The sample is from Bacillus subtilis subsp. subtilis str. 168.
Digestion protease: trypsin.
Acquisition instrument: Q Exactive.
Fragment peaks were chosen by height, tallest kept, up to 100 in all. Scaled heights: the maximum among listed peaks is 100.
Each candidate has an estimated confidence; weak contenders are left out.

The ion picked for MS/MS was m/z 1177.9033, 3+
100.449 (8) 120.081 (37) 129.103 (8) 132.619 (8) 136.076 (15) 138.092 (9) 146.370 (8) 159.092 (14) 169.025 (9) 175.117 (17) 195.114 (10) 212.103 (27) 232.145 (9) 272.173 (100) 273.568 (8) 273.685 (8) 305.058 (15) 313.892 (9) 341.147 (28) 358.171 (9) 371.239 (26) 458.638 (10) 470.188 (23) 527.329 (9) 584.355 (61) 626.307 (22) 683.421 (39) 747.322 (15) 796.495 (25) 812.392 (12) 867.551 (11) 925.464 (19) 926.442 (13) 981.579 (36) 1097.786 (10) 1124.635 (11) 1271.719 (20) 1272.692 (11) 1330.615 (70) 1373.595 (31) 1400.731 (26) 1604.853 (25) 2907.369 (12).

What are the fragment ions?
mz,ion
120.08,imm F
159.09,imm W
175.12,y(1)
212.10,PN internal
272.17,y(2)
341.15,EPN internal
371.24,y(3)
470.19,EPNE internal
527.33,y(5)
584.36,y(6)
626.31,b(6)
683.42,y(7)
796.50,y(8)
812.39,b(7)
867.55,y(9)
925.46,b(8)
981.58,y(10)
1124.64,y(11)
1271.72,y(12)
1330.62,b(11)
1400.73,y(13)
1604.85,y(15)

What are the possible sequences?
1. GQFGHVWIEFEPNEEGAGFEFE[+14.0157]NAIVGGVVPR: 0.90

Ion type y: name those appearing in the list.
y1, y2, y3, y5, y6, y7, y8, y9, y10, y11, y12, y13 and y15.

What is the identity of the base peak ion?
The peak at m/z 272.173 is the ion y(2), which here means the last 2 residues (PR), charge 1+.